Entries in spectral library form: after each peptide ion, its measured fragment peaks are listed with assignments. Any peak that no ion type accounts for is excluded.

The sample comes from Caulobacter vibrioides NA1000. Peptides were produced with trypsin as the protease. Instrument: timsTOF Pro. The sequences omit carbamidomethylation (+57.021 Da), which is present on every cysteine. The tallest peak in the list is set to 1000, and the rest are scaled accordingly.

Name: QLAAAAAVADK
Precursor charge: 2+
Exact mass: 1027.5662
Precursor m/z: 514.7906
    m/z (Th)       Height   assignment
    214.1190          102      int AAA
    225.1223           73       b2-NH3
    262.1380          320           y2
    285.1938          134           a3
    295.1718           93       b3-H2O
    333.1740           77           y3
    367.1988          578       b4-NH3
    432.2441          145           y4
    437.2548          137       b5-H2O
    503.2801          207           y5
    505.7878          400 precursor-H2O²⁺
    508.2835           77       b6-H2O
    509.2801          115       b6-NH3
    574.3218          721           y6
    645.3574         1000           y7
    716.4045          382           y8
    787.4205          513           y9
    900.5232          192          y10
Estimated confidence: secure

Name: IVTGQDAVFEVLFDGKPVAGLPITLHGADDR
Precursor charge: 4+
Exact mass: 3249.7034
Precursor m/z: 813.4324
    m/z (Th)       Height   assignment
    314.2058          140           b3
    325.1855          164     int PVAG
    376.1857          123      int VFE
    402.1622          159     int TGQD
    499.2838          166           b5
    533.2306          394           y5
    547.7842          376        y10²⁺
    670.2929          405           y6
    783.3766          124           y7
    784.4209          127           b8
    823.0993          139        y23³⁺
    884.4196          294           y8
    916.4878          372        y18²⁺
    979.8512          155        y28³⁺
    990.0186          225        y19²⁺
   1060.5239          159          b10
   1094.5574          282          y10
   1234.1570          289        y23²⁺
   1531.8199          724          y15
   1716.9480          253          y17
   1831.9612          266          y18
   1898.0018          256      b18-H2O
   1969.0356          119      b19-H2O
   1979.0312          509          y19
   2092.1128         1000          y20
   2320.2217          470          y22
   2467.3052          897          y23
   2566.3682          412          y24
   2637.3867          321          y25
   2863.4744          226      y27-NH3
   2937.5051          256          y28
   3020.5383          207      y29-H2O
   3038.5591          875          y29
Estimated confidence: secure

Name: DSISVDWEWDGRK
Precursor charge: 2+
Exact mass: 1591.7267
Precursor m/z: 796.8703
    m/z (Th)       Height   assignment
    298.1385           57       b3-H2O
    302.1367           13      int SVD
    316.1509           38           b3
    360.2369           29           y3
    385.1679           45       b4-H2O
    403.1798           52           b4
    431.1556           13      int DWE
    457.2489           11       y4-H2O
    475.2675           25           y4
    484.2450           45       b5-H2O
    546.2439           12         y8²⁺
    617.2814           24           b6
    661.3411           98           y5
    695.8493           19        y11²⁺
    785.3497           22       b7-H2O
    787.8543           31 precursor-H2O²⁺
    788.3654           49 precursor-NH3²⁺
    788.8668           69 precursor-NH3²⁺ M+1
    790.3773           86           y6
    803.3473           15           b7
    976.4649           76           y7
   1074.4679           25       y8-NH3
   1091.4874          133           y8
   1190.5580           17           y9
   1259.5735           14      y10-H2O
   1277.5887          104          y10
   1477.7040           55          y12
   1592.7330         1000    precursor
Estimated confidence: secure

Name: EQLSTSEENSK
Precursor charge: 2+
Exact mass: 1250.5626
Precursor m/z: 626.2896
    m/z (Th)       Height   assignment
    240.0972          191       b2-H2O
    353.1821          159       b3-H2O
    459.2202           85       y4-H2O
    606.2728          115           y5
    693.3031          483           y6
    794.3522          322           y7
    881.3857         1000           y8
    994.4660          473           y9
   1251.5629          974    precursor
Estimated confidence: secure